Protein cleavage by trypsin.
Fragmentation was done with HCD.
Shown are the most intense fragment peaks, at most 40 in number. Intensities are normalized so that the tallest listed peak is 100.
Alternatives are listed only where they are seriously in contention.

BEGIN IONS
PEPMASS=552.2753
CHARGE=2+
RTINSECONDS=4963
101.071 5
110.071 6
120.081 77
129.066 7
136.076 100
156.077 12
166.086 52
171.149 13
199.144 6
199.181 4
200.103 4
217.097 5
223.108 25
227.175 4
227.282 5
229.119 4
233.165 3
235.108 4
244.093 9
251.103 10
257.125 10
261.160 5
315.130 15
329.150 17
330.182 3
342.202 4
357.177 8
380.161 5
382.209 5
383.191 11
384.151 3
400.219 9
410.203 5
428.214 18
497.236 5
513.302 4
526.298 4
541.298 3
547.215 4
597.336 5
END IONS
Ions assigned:
y1 +F	166.086
y2 +Y	329.150
b2 +AG	129.066
b3 +A	200.103
b4 +D	315.130
b5 +L	428.214
b6 +I	541.298
b5-H2O	410.203
a2	101.071
a5	400.219
a6	513.302
int. LI-CO	199.181
int. FS-H2O	217.097
int. SY-CO	223.108
int. LI	227.175
int. DL	229.119
int. IF-CO	233.165
int. FS	235.108
int. GAD	244.093
int. SY	251.103
int. IF	261.160
int. DLI	342.202
int. GADL	357.177
imm F	120.081
imm Y	136.076
Best candidate: AGADLIFSYF - 99%
Elemental formula: C54H74N10O15; Theoretical neutral mass: 1102.5335 Da; Explained intensity: 80%; Cleavages seen: 7 of 9; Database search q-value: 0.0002; Observed mass: 1102.536 Da; Order not shown by the fragments: A1-G2, F7-S8